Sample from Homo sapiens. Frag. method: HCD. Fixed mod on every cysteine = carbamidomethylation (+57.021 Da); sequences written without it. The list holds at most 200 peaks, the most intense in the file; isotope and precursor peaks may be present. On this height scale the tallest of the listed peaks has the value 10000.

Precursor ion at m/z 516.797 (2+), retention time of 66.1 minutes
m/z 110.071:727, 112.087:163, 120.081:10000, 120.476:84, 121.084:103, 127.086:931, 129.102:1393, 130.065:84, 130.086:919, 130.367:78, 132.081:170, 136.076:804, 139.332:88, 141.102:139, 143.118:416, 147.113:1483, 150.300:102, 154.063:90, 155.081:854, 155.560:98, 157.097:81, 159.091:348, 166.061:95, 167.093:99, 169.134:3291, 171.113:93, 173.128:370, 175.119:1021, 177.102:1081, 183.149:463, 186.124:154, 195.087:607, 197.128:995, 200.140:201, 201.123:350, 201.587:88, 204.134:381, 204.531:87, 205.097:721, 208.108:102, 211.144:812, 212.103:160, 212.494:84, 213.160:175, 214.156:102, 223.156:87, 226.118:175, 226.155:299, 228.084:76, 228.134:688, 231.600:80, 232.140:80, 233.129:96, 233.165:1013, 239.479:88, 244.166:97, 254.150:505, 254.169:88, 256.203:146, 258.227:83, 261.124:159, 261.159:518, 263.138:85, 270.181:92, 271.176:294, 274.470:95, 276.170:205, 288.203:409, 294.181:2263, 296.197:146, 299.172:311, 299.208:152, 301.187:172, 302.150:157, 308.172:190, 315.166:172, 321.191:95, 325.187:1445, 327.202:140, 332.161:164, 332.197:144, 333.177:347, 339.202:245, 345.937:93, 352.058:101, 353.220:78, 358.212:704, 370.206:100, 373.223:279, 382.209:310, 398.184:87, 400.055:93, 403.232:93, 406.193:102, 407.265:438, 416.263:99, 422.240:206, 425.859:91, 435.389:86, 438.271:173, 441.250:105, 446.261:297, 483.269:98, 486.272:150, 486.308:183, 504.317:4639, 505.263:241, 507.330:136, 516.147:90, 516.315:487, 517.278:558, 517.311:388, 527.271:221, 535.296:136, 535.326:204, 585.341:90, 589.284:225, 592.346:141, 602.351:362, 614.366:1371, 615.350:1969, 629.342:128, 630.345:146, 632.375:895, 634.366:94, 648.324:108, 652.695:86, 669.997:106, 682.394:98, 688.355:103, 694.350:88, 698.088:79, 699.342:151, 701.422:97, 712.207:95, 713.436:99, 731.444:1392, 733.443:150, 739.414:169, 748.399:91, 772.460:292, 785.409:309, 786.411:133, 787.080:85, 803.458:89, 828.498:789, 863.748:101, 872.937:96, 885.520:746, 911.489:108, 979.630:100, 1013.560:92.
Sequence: FGPVQPLFK (prob. 99%)
PTMs: none | Molecular formula: C52H77N11O11 | Matched intensity: 67% | Backbone bonds with an ion: 8 of 8
Marked peaks: F immonium (120.08); F immonium M+1 (121.08); GP-CO internal (127.09); y1-H2O (129.10); y1-NH3 (130.09); y1 (147.11); GP internal (155.08); PV-CO internal (169.13); a2 (177.10); PL-CO internal (183.15); PV internal (197.13); VQ-CO internal (200.14); b2 (205.10); PL internal (211.14); QP internal (226.12); VQ internal (228.13); LF-CO internal (233.17); GPV internal (254.15); LF internal (261.16); y2-H2O (276.17); y2 (294.18); b3 (302.15); PVQ internal (325.19); QPL internal (339.20); PLF internal (358.21); GPVQ internal (382.21); y3 (407.27); PVQP internal (422.24); VQPL internal (438.27); QPLF internal (486.27); y4-H2O (486.31); y4 (504.32); PVQPL internal (535.33); y5-NH3 (615.35); y5 (632.38); PVQPLF internal (682.39); y6 (731.44); b7 (739.41); y7 (828.50); y8 (885.52)